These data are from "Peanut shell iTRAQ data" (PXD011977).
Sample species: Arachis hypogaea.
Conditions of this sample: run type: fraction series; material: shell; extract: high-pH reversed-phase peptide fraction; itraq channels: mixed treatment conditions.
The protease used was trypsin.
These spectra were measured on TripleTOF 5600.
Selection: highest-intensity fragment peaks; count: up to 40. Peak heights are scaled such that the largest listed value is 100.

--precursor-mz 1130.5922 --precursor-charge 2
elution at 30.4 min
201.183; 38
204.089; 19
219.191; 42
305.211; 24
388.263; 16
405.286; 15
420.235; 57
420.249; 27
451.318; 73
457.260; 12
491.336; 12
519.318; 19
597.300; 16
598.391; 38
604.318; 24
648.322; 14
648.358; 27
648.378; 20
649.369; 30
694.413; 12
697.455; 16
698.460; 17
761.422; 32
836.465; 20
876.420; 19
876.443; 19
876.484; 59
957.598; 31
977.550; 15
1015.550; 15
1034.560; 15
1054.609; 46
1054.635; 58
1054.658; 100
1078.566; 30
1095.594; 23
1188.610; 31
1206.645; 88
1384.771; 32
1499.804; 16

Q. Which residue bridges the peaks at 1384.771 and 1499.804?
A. The distance between the peaks is 115.033, which fits the residue mass of aspartate (D), 115.027.

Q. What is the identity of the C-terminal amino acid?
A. K, that is, lysine.

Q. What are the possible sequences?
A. [iTRAQ8plex]-DVEIDTTQPPYVFK[iTRAQ8plex]
How sure: 0.99

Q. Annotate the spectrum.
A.
305.211,intact tag
420.235,b1+
451.318,y1+
519.318,b2+
598.391,y2+
648.358,b3+
697.455,y3+
761.422,b4+
1054.635,y6+
1078.566,b7+
1188.610,b8-H2O+
1384.771,y9+
1499.804,y10+